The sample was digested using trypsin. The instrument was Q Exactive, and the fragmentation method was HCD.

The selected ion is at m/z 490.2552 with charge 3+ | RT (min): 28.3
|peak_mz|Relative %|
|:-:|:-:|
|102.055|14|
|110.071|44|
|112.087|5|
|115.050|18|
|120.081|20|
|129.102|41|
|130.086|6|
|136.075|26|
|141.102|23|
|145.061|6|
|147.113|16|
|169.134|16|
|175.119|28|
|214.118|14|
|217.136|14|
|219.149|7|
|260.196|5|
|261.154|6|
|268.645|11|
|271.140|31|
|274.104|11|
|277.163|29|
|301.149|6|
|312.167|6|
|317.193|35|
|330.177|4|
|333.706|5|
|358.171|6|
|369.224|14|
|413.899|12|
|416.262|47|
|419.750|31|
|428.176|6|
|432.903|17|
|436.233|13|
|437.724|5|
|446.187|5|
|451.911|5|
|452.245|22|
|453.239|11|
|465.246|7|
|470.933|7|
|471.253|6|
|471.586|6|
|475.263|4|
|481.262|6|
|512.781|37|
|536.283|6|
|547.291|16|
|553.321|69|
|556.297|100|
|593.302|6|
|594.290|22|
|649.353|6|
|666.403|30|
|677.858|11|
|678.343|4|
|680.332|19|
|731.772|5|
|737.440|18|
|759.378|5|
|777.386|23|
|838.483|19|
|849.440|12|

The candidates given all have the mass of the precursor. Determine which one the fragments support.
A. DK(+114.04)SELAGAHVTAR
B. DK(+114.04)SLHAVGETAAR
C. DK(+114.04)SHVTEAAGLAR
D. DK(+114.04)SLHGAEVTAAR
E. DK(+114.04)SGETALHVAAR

DK(+114.04)SGETALHVAAR, option E. Totals of matched b and y ions: 4 for A, 6 for B, 5 for C, 5 for D and 14 for E.

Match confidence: high
Identified fragments:
ion	m/z
immonium E	102.055
immonium H	110.071
immonium R-NH3	112.087
internal SG	145.061
y1	175.119
internal SGE	274.104
y5++	277.163
y3	317.193
a2	330.177
y6++	333.706
b2	358.171
y7++	369.224
y4	416.262
y8++	419.750
b3-NH3	428.176
y12+++	451.911
y9-H2O++	475.263
y10++	512.781
y11-H2O++	547.291
y5	553.321
y11++	556.297
y6	666.403
y7	737.440
y8	838.483